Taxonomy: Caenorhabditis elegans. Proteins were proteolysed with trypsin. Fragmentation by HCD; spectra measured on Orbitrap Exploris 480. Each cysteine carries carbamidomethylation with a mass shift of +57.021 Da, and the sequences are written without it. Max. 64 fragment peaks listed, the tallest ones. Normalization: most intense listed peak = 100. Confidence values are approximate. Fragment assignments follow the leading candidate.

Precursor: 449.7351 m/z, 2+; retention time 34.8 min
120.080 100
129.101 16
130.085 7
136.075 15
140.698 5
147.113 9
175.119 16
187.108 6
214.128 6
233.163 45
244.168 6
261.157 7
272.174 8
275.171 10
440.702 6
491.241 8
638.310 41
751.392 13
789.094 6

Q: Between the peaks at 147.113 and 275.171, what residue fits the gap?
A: Measured gap 128.058 versus residue mass 128.059: a match to glutamine (Q).

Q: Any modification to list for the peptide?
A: No, there is none to report.

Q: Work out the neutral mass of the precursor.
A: 897.456 Da, calculated as (m/z − 1.00728) × 2.

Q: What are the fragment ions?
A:
m/z 147.113: y1 +K
m/z 275.171: y2 +Q
m/z 491.241: y4 +SE
m/z 638.310: y5 +F
m/z 751.392: y6 +L
m/z 261.157: b2 +FL
m/z 129.101: y1-H2O
m/z 130.085: y1-NH3
m/z 233.163: a2
m/z 120.080: imm. F

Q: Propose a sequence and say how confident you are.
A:
1. FLFSEQK 0.99

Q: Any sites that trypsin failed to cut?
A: None were missed.

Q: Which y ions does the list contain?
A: y1, y2, y4, y5 and y6.

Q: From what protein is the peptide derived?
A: Exocyst complex component 5 (sec-10, Q18406), residues 504 to 510.

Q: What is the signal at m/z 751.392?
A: The identity of the m/z 751.392 peak is y6: the last 6 residues (LFSEQK), charge 1+.